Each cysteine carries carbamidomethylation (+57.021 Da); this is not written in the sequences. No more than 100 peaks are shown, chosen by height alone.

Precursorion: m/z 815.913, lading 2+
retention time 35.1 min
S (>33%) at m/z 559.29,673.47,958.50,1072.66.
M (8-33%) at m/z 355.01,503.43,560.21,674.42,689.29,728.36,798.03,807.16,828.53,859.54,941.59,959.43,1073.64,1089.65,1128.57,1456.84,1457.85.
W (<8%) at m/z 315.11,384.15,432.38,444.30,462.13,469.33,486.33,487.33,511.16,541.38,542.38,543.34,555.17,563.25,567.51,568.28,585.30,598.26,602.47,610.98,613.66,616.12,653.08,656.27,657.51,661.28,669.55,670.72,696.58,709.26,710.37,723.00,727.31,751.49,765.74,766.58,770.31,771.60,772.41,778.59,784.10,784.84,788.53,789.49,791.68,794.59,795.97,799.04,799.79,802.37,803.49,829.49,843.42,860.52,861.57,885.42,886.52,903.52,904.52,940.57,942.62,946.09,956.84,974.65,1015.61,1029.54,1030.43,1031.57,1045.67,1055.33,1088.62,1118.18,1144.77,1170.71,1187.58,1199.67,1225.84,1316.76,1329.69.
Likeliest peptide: ASREDGGVADAVASAVR
Match probability: 99%
Modifications: none | Molecular formula: C65H111N23O26 | Theoretical neutral mass: 1629.8071 Da | Backbone bonds with an ion: 11 of 16 | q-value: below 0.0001 | Protein match: Thiamine-binding protein domain-containing protein (H641_03837, U1FD88) | Protein positions: 14-30 | Taxon: Cutibacterium granulosum | Residues the ladder does not order: A1-R3, G7-V8, S14-V16
Peak labels: 432.38: y4, 444.30: b4, 486.33: y5-NH3, 503.43: y5, 541.38: b5-H2O, 542.38: b5-NH3, 543.34: b5-NH3 isotope, 559.29: b5, 560.21: b5 isotope, 598.26: b6-H2O, 602.47: y6, 656.27: b7-NH3, 673.47: y7, 674.42: y7 isotope, 772.41: b8, 788.53: y8, 807.16: parent-H2O^2, 843.42: b9, 859.54: y9, 860.52: y9 isotope, 941.59: y10-NH3, 942.62: y10-NH3 isotope, 958.50: b10 or y10, 1015.61: y11, 1029.54: b11, 1072.66: y12, 1073.64: y12 isotope, 1128.57: b12, 1170.71: y13-NH3, 1187.58: y13, 1199.67: b13, 1316.76: y14, 1329.69: a15, 1456.84: b16, 1457.85: b16 isotope

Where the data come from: Sample species: Cutibacterium granulosum DSM 20700. Digest: trypsin. Recorded with CID fragmentation (instrument: Orbitrap Fusion Lumos). Fragment m/z values are accurate only to about 0.5.